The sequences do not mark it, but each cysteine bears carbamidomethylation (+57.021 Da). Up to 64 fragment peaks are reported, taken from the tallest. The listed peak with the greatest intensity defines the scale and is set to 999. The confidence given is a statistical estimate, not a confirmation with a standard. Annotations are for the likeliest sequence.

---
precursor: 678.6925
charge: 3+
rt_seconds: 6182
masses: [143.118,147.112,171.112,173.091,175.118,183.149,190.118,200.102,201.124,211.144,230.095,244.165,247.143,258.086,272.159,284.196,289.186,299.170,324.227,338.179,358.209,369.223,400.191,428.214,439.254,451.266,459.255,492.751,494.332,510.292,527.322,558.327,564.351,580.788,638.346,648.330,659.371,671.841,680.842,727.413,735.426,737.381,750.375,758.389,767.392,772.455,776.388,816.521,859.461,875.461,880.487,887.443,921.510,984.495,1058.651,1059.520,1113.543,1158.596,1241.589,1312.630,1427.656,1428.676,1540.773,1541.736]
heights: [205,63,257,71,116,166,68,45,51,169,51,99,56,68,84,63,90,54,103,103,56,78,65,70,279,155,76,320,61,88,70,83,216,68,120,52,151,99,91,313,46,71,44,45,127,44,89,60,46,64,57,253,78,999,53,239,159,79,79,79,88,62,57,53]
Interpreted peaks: {"143.118": "a2", "171.112": "b2", "175.118": "y1", "183.149": "internal LP-CO", "200.102": "internal AQ", "211.144": "internal LP", "284.196": "b3", "324.227": "internal LPL", "338.179": "y2", "428.214": "internal LDAQ", "439.254": "internal PLLD", "451.266": "y3", "492.751": "y7++", "494.332": "b5", "510.292": "internal PLLDA", "564.351": "y4", "638.346": "internal PLLDAQ", "727.413": "y5", "887.443": "y6", "984.495": "y7", "1113.543": "y8", "1241.589": "y9", "1312.630": "y10", "1427.656": "y11"}
Potential peptides:
1) AVLPLLDAQQ[Deamidated]PCYLLYR (90%)
2) AVLPLLDAQ[Deamidated]QPCYLLYR (5%)
Modifications: deamidation on Q10
Monoisotopic mass: 2033.0656 Da
Precursor error: -4.9 ppm
Matched intensity: 60%
Bonds covered: 14 of 16
Species: Homo sapiens

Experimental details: In terms of species, the sample is from Homo sapiens. Conditions of this sample: strain: NB4; material: cells; medium: RPMI-1640; method: label-free nanoLC-MS/MS, Q Exactive, Top10 HCD. The sample was digested using trypsin. Frag. method: HCD.